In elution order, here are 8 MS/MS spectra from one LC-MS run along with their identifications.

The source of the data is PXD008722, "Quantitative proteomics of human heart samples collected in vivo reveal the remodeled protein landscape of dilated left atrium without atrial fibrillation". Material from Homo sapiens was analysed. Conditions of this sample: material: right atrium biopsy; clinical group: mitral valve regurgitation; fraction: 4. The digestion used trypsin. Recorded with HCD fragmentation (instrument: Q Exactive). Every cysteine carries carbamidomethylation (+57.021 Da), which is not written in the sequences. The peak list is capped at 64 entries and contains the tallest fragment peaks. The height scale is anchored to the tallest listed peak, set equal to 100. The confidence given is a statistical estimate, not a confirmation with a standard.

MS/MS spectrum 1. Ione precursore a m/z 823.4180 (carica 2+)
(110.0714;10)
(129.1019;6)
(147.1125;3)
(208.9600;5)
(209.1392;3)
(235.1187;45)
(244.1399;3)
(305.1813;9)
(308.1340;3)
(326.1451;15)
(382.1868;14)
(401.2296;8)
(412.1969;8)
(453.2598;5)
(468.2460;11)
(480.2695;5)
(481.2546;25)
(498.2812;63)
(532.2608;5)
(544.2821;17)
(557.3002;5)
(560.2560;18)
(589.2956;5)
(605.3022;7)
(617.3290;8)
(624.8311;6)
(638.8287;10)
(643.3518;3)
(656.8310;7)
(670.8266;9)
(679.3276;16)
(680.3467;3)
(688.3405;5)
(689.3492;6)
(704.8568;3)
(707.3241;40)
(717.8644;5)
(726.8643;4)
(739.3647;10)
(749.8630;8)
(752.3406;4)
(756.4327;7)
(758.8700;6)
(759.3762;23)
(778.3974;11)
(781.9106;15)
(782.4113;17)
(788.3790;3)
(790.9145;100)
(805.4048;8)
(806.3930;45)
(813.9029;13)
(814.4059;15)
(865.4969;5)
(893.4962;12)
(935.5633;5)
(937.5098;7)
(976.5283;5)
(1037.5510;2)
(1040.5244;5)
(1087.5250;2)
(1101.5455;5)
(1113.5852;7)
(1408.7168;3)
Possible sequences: {"SRKGDVLHM(ox)HYTGK selected as M+1": 0.99}
Modifications: oxidation on M9; Molecular formula: C70H113N23O21S; Taxon: Homo sapiens; Observed mass: 1644.821 Da (M+1 peak)
What each peak is: 110.0714 is imm. H | 129.1019 is y1-H2O | 147.1125 is y1 | 244.1399 is b2 | 305.1813 is y3 | 468.2460 is y4 | 544.2821 is b5 | 589.2956 is b10++ | 605.3022 is y5 | 643.3518 is b6 | 670.8266 is b11++ | 688.3405 is y6-CH4SO | 689.3492 is y6-CH4SO M+1 | 749.8630 is b13++ | 752.3406 is y6 | 756.4327 is b7 | 790.9145 is p-CH4SO++ | 813.9029 is p-H2O++ | 814.4059 is p-NH3++ | 865.4969 is a8 | 893.4962 is b8 | 976.5283 is b9-CH4SO | 1037.5510 is y9-CH4SO | 1040.5244 is b9 | 1101.5455 is y9 | 1113.5852 is b10-CH4SO

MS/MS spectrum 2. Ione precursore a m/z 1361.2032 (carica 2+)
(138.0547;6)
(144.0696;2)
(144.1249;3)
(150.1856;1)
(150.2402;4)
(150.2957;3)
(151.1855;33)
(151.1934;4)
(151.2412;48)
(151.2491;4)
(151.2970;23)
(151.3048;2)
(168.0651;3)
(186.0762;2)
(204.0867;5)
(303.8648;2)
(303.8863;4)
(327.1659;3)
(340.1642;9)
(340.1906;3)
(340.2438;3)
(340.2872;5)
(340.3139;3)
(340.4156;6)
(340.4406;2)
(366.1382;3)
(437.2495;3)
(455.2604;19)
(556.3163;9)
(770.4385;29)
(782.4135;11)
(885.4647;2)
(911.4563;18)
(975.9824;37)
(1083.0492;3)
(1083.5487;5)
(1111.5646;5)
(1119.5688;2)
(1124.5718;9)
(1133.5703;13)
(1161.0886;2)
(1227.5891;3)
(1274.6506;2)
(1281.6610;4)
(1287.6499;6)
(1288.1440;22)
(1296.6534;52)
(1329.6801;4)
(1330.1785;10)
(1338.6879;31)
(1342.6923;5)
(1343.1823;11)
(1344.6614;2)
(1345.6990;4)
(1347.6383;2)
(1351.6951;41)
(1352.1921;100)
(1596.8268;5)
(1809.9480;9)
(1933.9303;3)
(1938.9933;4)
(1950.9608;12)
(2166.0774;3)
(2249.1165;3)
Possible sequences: {"SAGIARPEEGRPVVSGTGNDITTPPNK selected as M+1": 0.90}
Modifications: none; Molecular formula: C114H190N36O41; Observed mass: 2720.392 Da (M+1 peak)
What each peak is: 437.2495 is y4-H2O | 455.2604 is y4 | 556.3163 is b6 | 770.4385 is y7 | 782.4135 is b8 | 885.4647 is y8 | 911.4563 is b9 | 975.9824 is b20++ | 1083.0492 is b22++ | 1083.5487 is b22++ M+1 | 1124.5718 is b11 | 1133.5703 is b23++ | 1161.0886 is y22++ | 1281.6610 is y25++ | 1287.6499 is b26++ | 1288.1440 is b26++ M+1 | 1351.6951 is p-H2O++ | 1352.1921 is p-NH3++ | 1596.8268 is y16 | 1809.9480 is y18 | 1933.9303 is b20-NH3 | 1938.9933 is y19 | 1950.9608 is b20 | 2249.1165 is b23-NH3

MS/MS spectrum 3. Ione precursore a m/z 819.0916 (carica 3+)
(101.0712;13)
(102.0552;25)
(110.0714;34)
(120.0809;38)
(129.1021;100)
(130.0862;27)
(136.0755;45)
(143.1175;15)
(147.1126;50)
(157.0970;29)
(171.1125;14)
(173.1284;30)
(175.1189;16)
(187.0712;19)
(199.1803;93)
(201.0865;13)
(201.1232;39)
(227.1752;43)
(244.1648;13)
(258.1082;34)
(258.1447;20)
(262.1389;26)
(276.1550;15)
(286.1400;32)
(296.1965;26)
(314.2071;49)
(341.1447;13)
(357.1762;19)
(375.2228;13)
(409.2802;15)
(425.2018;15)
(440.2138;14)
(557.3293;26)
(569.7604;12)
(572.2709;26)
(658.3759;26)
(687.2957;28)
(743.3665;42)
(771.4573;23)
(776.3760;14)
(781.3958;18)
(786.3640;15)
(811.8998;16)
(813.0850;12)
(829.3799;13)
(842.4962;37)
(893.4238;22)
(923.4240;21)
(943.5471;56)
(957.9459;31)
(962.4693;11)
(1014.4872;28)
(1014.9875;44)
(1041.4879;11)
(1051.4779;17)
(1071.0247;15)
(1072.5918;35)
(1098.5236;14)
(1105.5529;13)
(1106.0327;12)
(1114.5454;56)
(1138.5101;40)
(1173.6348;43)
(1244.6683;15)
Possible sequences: {"LLSLLEKDEFKSGAHVDFYDK selected as M+1": 0.99}
Modifications: none; Molecular formula: C113H172N26O35; Taxon: Homo sapiens; Observed mass: 2454.253 Da (M+1 peak)
What each peak is: 102.0552 is imm. E | 110.0714 is imm. H | 120.0809 is imm. F | 129.1021 is y1-H2O | 130.0862 is y1-NH3 | 136.0755 is imm. Y | 147.1126 is y1 | 173.1284 is internal LS-CO | 199.1803 is a2 | 201.1232 is internal LS | 227.1752 is b2 | 258.1447 is internal EK | 262.1389 is y2 | 296.1965 is b3-H2O | 314.2071 is b3 | 409.2802 is b4-H2O | 425.2018 is y3 | 569.7604 is y10++ | 572.2709 is y4 | 687.2957 is y5 | 743.3665 is y19+++ | 786.3640 is y6 | 813.0850 is p-NH3+++ | 829.3799 is y14++ | 893.4238 is y15++ | 923.4240 is y7 | 957.9459 is y16++ | 1014.4872 is y17++ | 1014.9875 is y17++ M+1 | 1051.4779 is y9 | 1071.0247 is y18++ | 1106.0327 is y19-NH3++ | 1114.5454 is y19++ | 1138.5101 is y10

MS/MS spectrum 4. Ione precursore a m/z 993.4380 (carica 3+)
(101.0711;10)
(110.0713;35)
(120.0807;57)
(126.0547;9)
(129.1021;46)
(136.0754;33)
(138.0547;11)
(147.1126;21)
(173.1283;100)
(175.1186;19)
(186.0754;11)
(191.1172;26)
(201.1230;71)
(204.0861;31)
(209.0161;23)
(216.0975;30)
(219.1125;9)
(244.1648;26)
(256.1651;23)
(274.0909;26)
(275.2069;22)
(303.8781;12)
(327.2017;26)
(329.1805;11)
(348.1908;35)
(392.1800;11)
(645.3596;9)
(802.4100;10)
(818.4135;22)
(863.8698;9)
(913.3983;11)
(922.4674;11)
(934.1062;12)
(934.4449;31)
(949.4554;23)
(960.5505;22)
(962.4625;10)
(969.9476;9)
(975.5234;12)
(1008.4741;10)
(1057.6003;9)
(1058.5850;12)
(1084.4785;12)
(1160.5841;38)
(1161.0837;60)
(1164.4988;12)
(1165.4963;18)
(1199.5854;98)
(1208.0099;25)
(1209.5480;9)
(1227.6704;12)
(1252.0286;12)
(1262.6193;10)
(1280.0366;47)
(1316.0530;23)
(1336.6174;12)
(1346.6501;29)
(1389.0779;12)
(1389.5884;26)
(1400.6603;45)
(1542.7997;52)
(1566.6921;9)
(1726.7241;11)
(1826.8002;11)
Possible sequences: {"TVFAGSSCNDIVCTEQCVMSGHFDKK selected as M+1": 0.99}
Modifications: only the fixed ones; Molecular formula: C123H193N35O43S4; Taxon: Homo sapiens; Observed mass: 2977.292 Da (M+1 peak)
What each peak is: 101.0711 is imm. Q | 110.0713 is imm. H | 120.0807 is imm. F | 129.1021 is y1-H2O | 147.1126 is y1 | 173.1283 is a2 | 201.1230 is b2 | 216.0975 is internal AGS | 275.2069 is y2 | 348.1908 is b3 | 818.4135 is y7 | 863.8698 is y14++ | 913.3983 is y15++ | 949.4554 is y8 | 969.9476 is y16++ | 1084.4785 is y18++ | 1164.4988 is y19++ | 1208.0099 is y20++ | 1280.0366 is y22++ | 1336.6174 is y11 | 1389.0779 is y24++ | 1389.5884 is y24++ M+1 | 1566.6921 is y13 | 1726.7241 is y14

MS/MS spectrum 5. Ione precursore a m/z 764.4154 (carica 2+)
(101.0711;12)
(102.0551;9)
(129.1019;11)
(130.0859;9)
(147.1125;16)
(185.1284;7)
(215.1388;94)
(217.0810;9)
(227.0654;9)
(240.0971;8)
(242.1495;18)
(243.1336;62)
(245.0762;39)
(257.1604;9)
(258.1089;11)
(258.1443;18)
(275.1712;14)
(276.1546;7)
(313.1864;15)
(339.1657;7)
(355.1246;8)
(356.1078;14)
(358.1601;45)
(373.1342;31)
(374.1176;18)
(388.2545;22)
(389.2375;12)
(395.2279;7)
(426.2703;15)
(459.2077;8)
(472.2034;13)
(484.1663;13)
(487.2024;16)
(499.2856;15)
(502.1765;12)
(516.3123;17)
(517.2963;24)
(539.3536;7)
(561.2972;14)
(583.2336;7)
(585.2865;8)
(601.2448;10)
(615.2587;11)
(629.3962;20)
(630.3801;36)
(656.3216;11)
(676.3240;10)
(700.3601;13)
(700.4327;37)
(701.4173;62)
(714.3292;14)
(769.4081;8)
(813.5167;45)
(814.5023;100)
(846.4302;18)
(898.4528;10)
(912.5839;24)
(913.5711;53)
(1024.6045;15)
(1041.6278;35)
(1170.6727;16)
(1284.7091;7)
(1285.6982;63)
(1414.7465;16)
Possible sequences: {"IEDEQVLALQ(deam)LQK": 0.90}
Modifications: deamidation on Q10; Molecular formula: C67H114N16O24; Taxon: Homo sapiens; Observed mass: 1526.816 Da
What each peak is: 101.0711 is imm. Q | 102.0551 is imm. E | 129.1019 is y1-H2O | 130.0859 is y1-NH3 | 147.1125 is y1 | 185.1284 is internal LA | 215.1388 is a2 | 217.0810 is internal ED-CO | 227.0654 is internal ED-H2O | 240.0971 is internal EQ-H2O | 242.1495 is internal LQ | 243.1336 is b2 | 245.0762 is internal ED | 257.1604 is y2-H2O | 258.1089 is internal EQ | 258.1443 is y2-NH3 | 275.1712 is y2 | 355.1246 is internal DEQ-H2O | 356.1078 is internal EDE-H2O | 358.1601 is b3 | 373.1342 is internal DEQ | 374.1176 is internal EDE | 388.2545 is y3 | 459.2077 is a4 | 472.2034 is internal DEQV | 487.2024 is b4 | 499.2856 is y4-H2O | 502.1765 is internal EDEQ | 517.2963 is y4 | 615.2587 is b5 | 630.3801 is y5 | 701.4173 is y6 | 714.3292 is b6 | 814.5023 is y7 | 898.4528 is b8 | 913.5711 is y8 | 1024.6045 is y9-NH3 | 1041.6278 is y9 | 1170.6727 is y10 | 1285.6982 is y11 | 1414.7465 is y12

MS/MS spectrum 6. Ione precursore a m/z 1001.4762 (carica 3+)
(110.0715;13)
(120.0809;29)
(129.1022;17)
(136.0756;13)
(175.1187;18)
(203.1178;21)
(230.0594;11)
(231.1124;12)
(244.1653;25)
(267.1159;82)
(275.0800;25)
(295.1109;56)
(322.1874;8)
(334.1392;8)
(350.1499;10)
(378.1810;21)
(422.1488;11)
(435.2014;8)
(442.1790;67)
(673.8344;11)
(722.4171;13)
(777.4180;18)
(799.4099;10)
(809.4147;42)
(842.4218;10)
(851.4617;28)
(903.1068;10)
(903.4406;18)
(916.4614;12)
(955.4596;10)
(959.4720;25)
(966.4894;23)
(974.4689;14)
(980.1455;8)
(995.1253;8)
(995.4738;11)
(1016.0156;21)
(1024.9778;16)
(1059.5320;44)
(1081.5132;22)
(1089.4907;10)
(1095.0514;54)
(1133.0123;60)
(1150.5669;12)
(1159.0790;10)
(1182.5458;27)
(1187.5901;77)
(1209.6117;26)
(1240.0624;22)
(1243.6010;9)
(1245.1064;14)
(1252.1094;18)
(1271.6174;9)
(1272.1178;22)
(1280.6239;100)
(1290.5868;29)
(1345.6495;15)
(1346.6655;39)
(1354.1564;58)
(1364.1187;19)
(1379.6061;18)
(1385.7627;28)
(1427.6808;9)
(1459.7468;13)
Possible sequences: {"M(ox)FFGEGQASLSFSHLHKDDEGLYTLR selected as M+1": 0.99}
Modifications: oxidation on M1; Molecular formula: C134H197N35O42S; Taxon: Homo sapiens; Observed mass: 3001.407 Da (M+1 peak)
What each peak is: 110.0715 is imm. H | 120.0809 is imm. F | 136.0756 is imm. Y | 175.1187 is y1 | 231.1124 is b2-CH4SO | 267.1159 is a2 | 295.1109 is b2 | 334.1392 is internal FGE | 378.1810 is b3-CH4SO | 435.2014 is b4-CH4SO | 442.1790 is b3 | 673.8344 is y11++ | 722.4171 is y6 | 842.4218 is y14++ | 851.4617 is y7 | 903.1068 is y24+++ | 903.4406 is y24+++ M+1 | 959.4720 is y16++ | 966.4894 is y8 | 995.4738 is p-NH3+++ | 1016.0156 is y17++ | 1059.5320 is y18++ | 1081.5132 is y9 | 1095.0514 is y19++ | 1150.5669 is y20-NH3++ | 1159.0790 is y20++ | 1187.5901 is y21++ | 1209.6117 is y10 | 1243.6010 is y22-NH3++ | 1252.1094 is y22++ | 1271.6174 is y23-H2O++ | 1272.1178 is y23-NH3++ | 1280.6239 is y23++ | 1345.6495 is y24-NH3++ | 1346.6655 is y11 | 1354.1564 is y24++ | 1427.6808 is y25++ | 1459.7468 is y12

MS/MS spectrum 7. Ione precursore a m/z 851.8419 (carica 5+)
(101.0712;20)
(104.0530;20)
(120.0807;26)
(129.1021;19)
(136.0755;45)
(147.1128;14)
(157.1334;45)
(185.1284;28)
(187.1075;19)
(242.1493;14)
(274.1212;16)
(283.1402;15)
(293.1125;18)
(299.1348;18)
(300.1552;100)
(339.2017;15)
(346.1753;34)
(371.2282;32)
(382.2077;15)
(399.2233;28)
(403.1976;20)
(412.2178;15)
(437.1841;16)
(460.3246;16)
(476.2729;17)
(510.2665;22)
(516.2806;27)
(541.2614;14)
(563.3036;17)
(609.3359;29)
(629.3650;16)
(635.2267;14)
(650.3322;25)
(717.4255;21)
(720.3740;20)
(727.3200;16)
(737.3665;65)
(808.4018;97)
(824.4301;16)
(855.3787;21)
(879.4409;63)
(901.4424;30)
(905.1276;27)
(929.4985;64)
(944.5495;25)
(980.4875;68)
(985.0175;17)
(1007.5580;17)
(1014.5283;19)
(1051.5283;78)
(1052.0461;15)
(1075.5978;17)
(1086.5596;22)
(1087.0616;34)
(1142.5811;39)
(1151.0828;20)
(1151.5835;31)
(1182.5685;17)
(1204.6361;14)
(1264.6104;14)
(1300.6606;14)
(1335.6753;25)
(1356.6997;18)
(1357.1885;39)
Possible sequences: {"AIDVPGQVQVYELQPSNLEADQPLQAIMEMGAVAADKGKK selected as M+3": 0.85}
Modifications: none; Molecular formula: C185H303N49O61S2; Taxon: Homo sapiens; Observed mass: 4254.173 Da (M+3 peak)
What each peak is: 101.0712 is imm. Q | 104.0530 is imm. M | 129.1021 is y1-H2O | 136.0755 is imm. Y | 147.1128 is y1 | 157.1334 is a2 | 185.1284 is b2 | 242.1493 is internal AVA | 283.1402 is internal PGQ | 299.1348 is internal PSN | 300.1552 is b3 | 339.2017 is internal LQP | 371.2282 is a4 | 382.2077 is internal VPGQ | 399.2233 is b4 | 412.2178 is internal PSNL | 460.3246 is y4 | 510.2665 is internal PGQVQ | 541.2614 is internal PSNLE | 609.3359 is internal PGQVQV | 629.3650 is y6-NH3 | 717.4255 is y7 | 824.4301 is y16++ | 929.4985 is y18++ | 944.5495 is y10 | 985.0175 is y19-NH3++ | 1007.5580 is b10 | 1075.5978 is y11 | 1086.5596 is y21++ | 1087.0616 is y21++ M+1 | 1151.0828 is y22++ | 1151.5835 is y22++ M+1 | 1204.6361 is y12 | 1335.6753 is y13 | 1356.6997 is y26++

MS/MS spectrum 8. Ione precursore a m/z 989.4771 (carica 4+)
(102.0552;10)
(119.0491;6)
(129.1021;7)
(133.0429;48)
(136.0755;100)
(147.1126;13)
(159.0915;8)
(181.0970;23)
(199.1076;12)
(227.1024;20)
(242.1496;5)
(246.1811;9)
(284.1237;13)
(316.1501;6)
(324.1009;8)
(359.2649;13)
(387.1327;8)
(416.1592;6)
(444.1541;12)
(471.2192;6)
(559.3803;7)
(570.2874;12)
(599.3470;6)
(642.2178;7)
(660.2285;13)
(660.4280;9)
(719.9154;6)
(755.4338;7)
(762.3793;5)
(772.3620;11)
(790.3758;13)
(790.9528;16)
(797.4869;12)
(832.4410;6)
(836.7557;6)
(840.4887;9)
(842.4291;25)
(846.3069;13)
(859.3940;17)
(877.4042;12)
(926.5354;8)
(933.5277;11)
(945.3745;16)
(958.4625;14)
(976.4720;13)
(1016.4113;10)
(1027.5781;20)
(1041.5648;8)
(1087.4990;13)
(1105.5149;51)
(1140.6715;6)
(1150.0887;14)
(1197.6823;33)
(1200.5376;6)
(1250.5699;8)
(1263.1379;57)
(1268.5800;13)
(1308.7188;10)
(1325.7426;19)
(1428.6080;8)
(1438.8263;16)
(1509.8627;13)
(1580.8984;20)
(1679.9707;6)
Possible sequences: {"VGAGGLDGYSVEYCPEGCSEWVAALQGLTEHTSILVK selected as M+2": 0.99}
Modifications: only the fixed ones; Molecular formula: C173H266N44O58S2; Taxon: Homo sapiens; Observed mass: 3953.879 Da (M+2 peak)
What each peak is: 102.0552 is imm. E | 129.1021 is a2 | 133.0429 is imm. C(cam) | 136.0755 is imm. Y | 147.1126 is y1 | 159.0915 is imm. W | 199.1076 is internal PE-CO | 227.1024 is internal PE | 242.1496 is internal LQ | 246.1811 is y2 | 284.1237 is internal PEG | 316.1501 is internal SVE | 324.1009 is internal YC | 359.2649 is y3 | 387.1327 is internal CPE | 444.1541 is internal CPEG | 559.3803 is y5 | 570.2874 is b7 | 599.3470 is y11++ | 660.2285 is internal PEGCSE | 660.4280 is y6 | 719.9154 is y13++ | 755.4338 is y14++ | 762.3793 is a9 | 772.3620 is b9-H2O | 790.3758 is b9 | 790.9528 is y15++ | 797.4869 is y7 | 840.4887 is y16++ | 842.4291 is y23+++ | 859.3940 is b10-H2O | 877.4042 is b10 | 926.5354 is y8 | 933.5277 is y17++ | 958.4625 is b11-H2O | 976.4720 is b11 | 1027.5781 is y9 | 1041.5648 is y19++ | 1087.4990 is b12-H2O | 1105.5149 is b12 | 1140.6715 is y10 | 1150.0887 is y21++ | 1197.6823 is y11 | 1250.5699 is b13-H2O | 1263.1379 is y23++ | 1268.5800 is b13 | 1308.7188 is y12-NH3 | 1325.7426 is y12 | 1428.6080 is b14 | 1438.8263 is y13 | 1509.8627 is y14 | 1580.8984 is y15 | 1679.9707 is y16